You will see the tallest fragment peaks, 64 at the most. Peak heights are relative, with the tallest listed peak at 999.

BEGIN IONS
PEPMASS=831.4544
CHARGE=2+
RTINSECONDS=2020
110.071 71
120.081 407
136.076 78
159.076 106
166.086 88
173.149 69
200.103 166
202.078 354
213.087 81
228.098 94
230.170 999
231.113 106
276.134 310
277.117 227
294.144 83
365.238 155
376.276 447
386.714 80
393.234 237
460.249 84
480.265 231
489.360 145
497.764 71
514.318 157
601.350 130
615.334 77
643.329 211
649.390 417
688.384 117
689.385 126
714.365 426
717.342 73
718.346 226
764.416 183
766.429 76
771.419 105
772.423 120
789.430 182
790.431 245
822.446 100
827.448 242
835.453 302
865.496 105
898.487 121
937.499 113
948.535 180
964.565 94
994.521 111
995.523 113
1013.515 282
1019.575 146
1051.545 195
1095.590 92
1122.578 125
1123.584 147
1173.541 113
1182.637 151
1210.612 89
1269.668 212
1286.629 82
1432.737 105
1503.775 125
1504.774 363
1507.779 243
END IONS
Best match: (tmt)-YSYAIADC(cam)LK(tmt) [near certain, 99%]
Modified residues: a TMT 6/10/11-plex tag on the N-terminus, carbamidomethylation on C8 and a TMT 6/10/11-plex tag on K10 | Share of listed intensity explained: 48% | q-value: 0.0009 | Measured neutral mass: 1660.894 Da | Peptide ends: one end was not made by the enzyme
Peak annotations: 136.076 = immonium Y | 230.170 = tag ion | 365.238 = a1 | 376.276 = y1 | 393.234 = b1 | 480.265 = b2 | 489.360 = y2 | 615.334 = a3 | 643.329 = b3 | 649.390 = y3 | 714.365 = b4 | 764.416 = y4 | 822.446 = parent-H2O^2 | 827.448 = b5 | 835.453 = y5 | 898.487 = b6 | 948.535 = y6 | 1013.515 = b7 | 1019.575 = y7 | 1173.541 = b8 | 1182.637 = y8 | 1269.668 = y9 | 1286.629 = b9

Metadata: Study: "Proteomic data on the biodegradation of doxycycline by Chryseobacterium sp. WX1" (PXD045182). Sample origin: Chryseobacterium sp. P567. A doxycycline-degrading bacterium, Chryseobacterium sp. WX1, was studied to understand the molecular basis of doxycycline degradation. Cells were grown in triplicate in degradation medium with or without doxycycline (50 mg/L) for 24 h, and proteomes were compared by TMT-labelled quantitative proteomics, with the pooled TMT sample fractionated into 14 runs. Conditions of this sample: strain: WX1; material: cells; time: 24 h; medium: doxycycline degradation medium. The peptides result from digestion with trypsin. For these measurements the instrument was Orbitrap Exploris 480 and fragmentation was done by HCD.